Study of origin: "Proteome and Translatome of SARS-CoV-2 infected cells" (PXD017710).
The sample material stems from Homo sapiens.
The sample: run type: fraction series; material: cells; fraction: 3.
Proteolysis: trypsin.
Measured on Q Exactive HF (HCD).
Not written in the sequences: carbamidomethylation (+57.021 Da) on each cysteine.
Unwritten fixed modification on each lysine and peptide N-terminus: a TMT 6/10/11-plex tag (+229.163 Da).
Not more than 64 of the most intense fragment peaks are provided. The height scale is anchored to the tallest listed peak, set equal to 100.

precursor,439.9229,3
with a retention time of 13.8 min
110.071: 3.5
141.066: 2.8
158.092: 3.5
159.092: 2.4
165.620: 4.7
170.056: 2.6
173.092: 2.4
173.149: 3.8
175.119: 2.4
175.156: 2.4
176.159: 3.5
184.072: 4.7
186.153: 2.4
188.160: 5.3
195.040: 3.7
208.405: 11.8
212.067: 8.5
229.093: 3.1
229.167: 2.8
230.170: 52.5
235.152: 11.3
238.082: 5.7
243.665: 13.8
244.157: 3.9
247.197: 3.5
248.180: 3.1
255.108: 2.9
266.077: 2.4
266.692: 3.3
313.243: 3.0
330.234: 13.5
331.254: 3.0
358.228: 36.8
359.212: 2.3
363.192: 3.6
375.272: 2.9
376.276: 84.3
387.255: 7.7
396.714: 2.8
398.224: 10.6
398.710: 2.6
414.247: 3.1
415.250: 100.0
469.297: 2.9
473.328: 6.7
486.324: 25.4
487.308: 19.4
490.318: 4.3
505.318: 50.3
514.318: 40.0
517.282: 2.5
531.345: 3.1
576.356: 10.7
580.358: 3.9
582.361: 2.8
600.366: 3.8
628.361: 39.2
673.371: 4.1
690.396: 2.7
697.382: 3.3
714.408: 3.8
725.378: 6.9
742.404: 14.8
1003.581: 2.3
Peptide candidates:
1. QGVNNAEK | high, 99%
Modifications: only the fixed ones
Chemical formula: C50[13C]8H98N14[15N]2O18
Calculated monoisotopic mass: 1316.7454 Da
Cleavages seen: 7 of 7
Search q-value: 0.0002
Protein's organism: Homo sapiens
Measured neutral mass: 1316.747 Da
Stretches of unproven order: none
Peak identities: b2 415.250, y1 376.276, intact tag 230.170, y2 505.318, b3 514.318, b4 628.361, b1 358.228, a3 486.324, y2-H2O 487.308, b5 742.404, a1 330.234, y3 576.356, b2-NH3 398.224, a2 387.255, b5-NH3 725.378, y4-NH3 673.371, y2-H2O^2+ 244.157, a5 714.408, a4 600.366, internal-NN 229.093, y4 690.396